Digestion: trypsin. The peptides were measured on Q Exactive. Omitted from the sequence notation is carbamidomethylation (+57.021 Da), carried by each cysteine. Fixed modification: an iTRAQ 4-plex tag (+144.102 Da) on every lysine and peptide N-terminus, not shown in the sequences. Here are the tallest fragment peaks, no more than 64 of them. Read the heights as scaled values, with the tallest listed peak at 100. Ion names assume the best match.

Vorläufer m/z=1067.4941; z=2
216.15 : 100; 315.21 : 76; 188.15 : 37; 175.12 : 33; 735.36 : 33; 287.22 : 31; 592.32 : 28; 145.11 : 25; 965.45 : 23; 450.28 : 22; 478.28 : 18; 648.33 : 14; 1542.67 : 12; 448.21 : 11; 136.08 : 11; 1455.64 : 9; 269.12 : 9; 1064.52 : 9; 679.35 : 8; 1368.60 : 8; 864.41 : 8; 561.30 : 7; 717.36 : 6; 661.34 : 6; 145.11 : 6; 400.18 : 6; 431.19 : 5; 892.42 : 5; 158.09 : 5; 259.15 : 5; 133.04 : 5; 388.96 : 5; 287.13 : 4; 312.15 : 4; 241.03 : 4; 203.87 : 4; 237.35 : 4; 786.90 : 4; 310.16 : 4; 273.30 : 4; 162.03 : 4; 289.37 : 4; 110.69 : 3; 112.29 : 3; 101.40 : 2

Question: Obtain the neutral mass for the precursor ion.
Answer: (m/z − 1.00728) × 2 = 2132.974 Da.

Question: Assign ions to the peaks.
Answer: 133.04 immonium C(cam), 136.08 immonium Y, 145.11 whole tag, 158.09 y1-NH3, 175.12 y1, 188.15 a1, 216.15 b1, 287.13 y2-NH3, 287.22 a2, 315.21 b2, 431.19 y4-NH3, 448.21 y4, 450.28 a3, 478.28 b3, 561.30 y5, 592.32 b4, 648.33 y6, 661.34 b5-H2O, 679.35 b5, 717.36 y7-H2O, 735.36 y7, 864.41 y8, 892.42 b8-H2O, 965.45 y9, 1064.52 y10, 1368.60 y13, 1455.64 y14, 1542.67 y15

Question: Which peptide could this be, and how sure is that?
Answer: AVYNSSGSCVTESSLGSER
Probability: 0.99

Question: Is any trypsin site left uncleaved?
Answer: The peptide contains none.